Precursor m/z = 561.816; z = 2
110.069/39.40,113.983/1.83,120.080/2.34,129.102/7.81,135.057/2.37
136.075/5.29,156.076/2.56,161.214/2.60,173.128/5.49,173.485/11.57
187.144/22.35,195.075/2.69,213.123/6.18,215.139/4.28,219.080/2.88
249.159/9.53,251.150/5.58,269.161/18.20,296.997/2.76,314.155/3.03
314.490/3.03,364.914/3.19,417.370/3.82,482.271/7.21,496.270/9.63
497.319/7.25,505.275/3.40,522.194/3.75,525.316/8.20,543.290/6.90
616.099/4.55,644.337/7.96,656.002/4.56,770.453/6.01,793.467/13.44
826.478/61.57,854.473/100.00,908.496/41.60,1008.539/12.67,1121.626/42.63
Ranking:
* TLDGRTPLHL (near certain)
Modified residues: none; Elemental formula: C49H83N15O15; Protein's organism: Homo sapiens; Observed mass: 1121.617 Da; Order not shown by the fragments: T1-L2, G4-R5, P7-L8
Fragment matches: 854.473 b8, 826.478 a8, 908.496 y8, 110.069 imm. H, 187.144 a2, 269.161 y2, 793.467 y7, 496.270 b9++, 644.337 b6, 543.290 b5, 251.150 y2-H2O, 215.139 b2, 314.155 b6-NH3++

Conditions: organism=Homo sapiens. The sample: run type: fraction series; strain: SK-N-MC expressing HLA-A*02:01; material: cells; health: Ewing sarcoma; treatment: untreated; extract: HLA class I peptides (bb7.2 immunoprecipitation); fraction: 9. Data were acquired on peptides that had not been treated with a protease. The instrument was Orbitrap Fusion.